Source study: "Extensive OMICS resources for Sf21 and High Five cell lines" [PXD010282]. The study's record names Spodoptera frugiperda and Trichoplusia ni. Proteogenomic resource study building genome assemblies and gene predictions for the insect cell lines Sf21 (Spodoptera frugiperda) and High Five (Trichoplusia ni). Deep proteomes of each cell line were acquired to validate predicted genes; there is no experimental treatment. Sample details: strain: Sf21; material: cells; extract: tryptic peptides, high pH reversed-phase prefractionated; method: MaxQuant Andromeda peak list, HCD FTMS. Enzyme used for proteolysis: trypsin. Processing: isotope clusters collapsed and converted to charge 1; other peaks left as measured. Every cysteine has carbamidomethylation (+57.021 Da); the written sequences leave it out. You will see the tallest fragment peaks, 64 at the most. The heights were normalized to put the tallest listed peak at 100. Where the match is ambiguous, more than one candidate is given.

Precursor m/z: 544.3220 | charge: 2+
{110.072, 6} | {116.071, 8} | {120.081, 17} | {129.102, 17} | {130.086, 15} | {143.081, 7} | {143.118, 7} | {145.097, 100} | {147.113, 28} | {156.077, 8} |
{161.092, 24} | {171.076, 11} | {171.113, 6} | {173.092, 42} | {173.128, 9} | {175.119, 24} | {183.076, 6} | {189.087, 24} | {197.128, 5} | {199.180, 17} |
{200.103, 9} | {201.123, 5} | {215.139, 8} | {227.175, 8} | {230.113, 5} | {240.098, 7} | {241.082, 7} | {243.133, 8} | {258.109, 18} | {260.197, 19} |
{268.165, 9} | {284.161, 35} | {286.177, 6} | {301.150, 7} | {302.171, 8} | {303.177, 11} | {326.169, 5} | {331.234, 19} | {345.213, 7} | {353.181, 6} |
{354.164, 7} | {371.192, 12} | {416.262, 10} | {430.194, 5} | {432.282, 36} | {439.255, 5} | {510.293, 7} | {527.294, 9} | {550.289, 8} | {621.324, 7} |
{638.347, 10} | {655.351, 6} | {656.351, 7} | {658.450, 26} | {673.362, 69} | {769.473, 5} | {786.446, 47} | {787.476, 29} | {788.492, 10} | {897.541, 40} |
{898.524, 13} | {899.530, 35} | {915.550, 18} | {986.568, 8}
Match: TAQEILTALK
Est. probability: 0.99
Formula: C48H86N12O16; Calculated mass: 1086.6285 Da; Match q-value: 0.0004; Precursor neutral mass: 1086.629 Da
Fragment assignments:
129.102 → y1-H2O
130.086 → y1-NH3
145.097 → a2
147.113 → y1
173.092 → b2
260.197 → y2
268.165 → internal-LTA-H2O
286.177 → internal-LTA
301.150 → b3
331.234 → y3
353.181 → internal-QEI-H2O
371.192 → internal-QEI
430.194 → b4
432.282 → y4
638.347 → b6-H2O
658.450 → y6
897.541 → y8-H2O
898.524 → y8-NH3
915.550 → y8